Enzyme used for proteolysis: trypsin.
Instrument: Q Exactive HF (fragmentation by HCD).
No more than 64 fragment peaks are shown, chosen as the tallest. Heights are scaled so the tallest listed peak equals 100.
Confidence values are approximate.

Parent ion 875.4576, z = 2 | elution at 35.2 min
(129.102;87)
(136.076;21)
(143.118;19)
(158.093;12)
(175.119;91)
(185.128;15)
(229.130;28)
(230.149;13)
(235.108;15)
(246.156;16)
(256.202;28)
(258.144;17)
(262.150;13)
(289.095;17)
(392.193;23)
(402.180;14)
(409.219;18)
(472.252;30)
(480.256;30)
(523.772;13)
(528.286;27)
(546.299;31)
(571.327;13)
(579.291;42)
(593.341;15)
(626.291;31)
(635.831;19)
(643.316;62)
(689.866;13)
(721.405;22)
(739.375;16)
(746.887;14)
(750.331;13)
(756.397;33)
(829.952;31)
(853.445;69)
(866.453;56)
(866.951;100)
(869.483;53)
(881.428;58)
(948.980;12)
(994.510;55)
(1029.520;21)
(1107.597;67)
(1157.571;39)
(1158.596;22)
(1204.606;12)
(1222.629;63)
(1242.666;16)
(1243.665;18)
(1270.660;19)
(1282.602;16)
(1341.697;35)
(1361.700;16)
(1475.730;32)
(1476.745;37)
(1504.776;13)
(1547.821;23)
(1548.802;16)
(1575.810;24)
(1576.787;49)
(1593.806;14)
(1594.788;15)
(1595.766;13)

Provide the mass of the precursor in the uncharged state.
The value is 1748.901 Da, the product of (m/z − 1.00728) and 2.

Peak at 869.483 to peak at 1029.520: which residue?
Between the peaks lies a gap of 160.037, matching cysteine (C) with carbamidomethylation, for which the residue mass is 160.031.

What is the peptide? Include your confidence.
(cam)-VTNRDIIC(cam)QIAYAR
Estimated confidence: 90%
Alternatives: none

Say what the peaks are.
175.119 -> y1; 246.156 -> y2; 409.219 -> y3; 480.256 -> y4; 593.341 -> y5; 721.405 -> y6; 881.428 -> y7; 994.510 -> y8; 1107.597 -> y9; 1222.629 -> y10; 689.866 -> y11^2; 746.887 -> y12^2; 1593.806 -> y13; 258.144 -> b2; 528.286 -> b4; 643.316 -> b5; 756.397 -> b6; 869.483 -> b7; 1029.520 -> b8; 1157.571 -> b9; 579.291 -> b9^2; 1270.660 -> b10; 635.831 -> b10^2; 1341.697 -> b11; 1575.810 -> b13; 158.093 -> y1-17; 229.130 -> y2-17; 392.193 -> y3-17; 1204.606 -> y10-18; 1361.700 -> y11-17; 1475.730 -> y12-17; 1576.787 -> y13-17; 626.291 -> b5-17; 739.375 -> b6-17; 129.102 -> a1; 230.149 -> a2; 1242.666 -> a10; 866.453 -> parent-18^2; 866.951 -> parent-17^2; 185.128 -> int(IA); 235.108 -> int(AY); 289.095 -> int(C(cam)Q); 402.180 -> int(IC(cam)Q); 136.076 -> Imm-Y; 1243.665 -> a10 13C; 1476.745 -> y12-17 13C

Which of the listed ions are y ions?
y1, y2, y3, y4, y5, y6, y7, y8, y9, y10, y11, y12 and y13.